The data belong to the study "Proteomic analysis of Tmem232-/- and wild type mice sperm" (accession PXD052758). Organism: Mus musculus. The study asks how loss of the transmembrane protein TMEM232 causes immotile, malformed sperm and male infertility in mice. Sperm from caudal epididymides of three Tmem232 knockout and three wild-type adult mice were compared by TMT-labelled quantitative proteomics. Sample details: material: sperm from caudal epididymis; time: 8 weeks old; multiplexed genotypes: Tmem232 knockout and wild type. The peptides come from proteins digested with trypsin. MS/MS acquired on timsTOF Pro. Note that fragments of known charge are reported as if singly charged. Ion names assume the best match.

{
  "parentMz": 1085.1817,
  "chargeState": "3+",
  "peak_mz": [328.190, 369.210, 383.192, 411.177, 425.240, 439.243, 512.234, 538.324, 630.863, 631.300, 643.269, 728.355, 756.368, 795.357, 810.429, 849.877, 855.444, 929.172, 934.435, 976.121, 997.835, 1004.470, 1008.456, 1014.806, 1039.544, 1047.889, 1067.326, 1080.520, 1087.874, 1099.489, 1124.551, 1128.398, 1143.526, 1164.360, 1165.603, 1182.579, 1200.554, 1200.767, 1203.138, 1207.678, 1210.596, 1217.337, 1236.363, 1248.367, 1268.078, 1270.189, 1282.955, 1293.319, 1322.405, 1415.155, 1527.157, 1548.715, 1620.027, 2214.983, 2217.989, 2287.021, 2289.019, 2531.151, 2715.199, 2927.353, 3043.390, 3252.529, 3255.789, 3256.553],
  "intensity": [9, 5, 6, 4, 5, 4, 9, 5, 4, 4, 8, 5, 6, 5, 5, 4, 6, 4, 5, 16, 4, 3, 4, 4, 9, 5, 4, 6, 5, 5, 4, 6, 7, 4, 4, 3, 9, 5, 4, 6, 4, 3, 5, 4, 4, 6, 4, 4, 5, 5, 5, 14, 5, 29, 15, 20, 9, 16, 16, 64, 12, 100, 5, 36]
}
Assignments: y9+ (1004.470), y19+ (2214.983), y20++ (1143.526), y25++ (1415.155), y26+++ (976.121), b3+ (328.190), b4+ (425.240), b5+ (538.324), b8+ (855.444), b10+ (1039.544), y15-NH3++ (849.877), y19-NH3++ (1099.489)
Rank 1: LVDPLGEMLAPSWEEHATC[+57.0215]LASAEEQDVR
Estimated confidence: 90%
Mods: carbamidomethylation on C19; Backbone bonds with an ion: 7 of 28; Taxon: Mus musculus; Precursor neutral mass: 3252.523 Da; Order not shown by the fragments: L1-D3, G6-M8, P11-L20, A21-R29